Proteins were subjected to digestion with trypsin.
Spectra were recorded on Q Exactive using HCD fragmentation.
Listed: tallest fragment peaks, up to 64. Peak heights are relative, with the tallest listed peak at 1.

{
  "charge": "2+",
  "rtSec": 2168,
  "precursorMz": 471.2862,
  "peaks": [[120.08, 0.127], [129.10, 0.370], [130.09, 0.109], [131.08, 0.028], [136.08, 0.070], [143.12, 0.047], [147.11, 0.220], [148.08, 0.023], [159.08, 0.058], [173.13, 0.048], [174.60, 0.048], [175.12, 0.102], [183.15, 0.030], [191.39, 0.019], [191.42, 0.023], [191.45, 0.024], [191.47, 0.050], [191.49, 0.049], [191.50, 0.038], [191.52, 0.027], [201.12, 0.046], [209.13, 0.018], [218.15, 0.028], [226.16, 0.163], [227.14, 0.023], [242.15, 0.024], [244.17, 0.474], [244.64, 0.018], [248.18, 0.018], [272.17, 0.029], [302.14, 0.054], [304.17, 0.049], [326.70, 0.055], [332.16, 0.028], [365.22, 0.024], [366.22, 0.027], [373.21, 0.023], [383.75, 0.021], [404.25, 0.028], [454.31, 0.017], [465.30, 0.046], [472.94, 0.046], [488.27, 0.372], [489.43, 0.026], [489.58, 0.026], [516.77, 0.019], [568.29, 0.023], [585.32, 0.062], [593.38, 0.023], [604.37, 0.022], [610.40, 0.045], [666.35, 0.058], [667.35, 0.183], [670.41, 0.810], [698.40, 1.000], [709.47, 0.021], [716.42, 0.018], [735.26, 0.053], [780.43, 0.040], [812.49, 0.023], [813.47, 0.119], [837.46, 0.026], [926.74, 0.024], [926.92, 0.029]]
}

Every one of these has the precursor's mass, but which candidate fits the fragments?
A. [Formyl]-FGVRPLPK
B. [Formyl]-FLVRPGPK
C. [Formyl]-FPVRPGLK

A.

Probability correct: 0.90
What each peak is:
m/z 698.40: b6
m/z 670.41: a6
m/z 244.17: y2
m/z 488.27: b4
m/z 129.10: y1-H2O
m/z 147.11: y1
m/z 226.16: y2-H2O
m/z 120.08: imm(F)
m/z 130.09: y1-NH3
m/z 585.32: b5
m/z 304.17: a3
m/z 610.40: y5
m/z 332.16: b3
m/z 227.14: y2-NH3
m/z 148.08: a1
m/z 568.29: b5-NH3
m/z 593.38: y5-NH3
m/z 709.47: y6
m/z 383.75: y7++
m/z 244.64: b4++
m/z 454.31: y4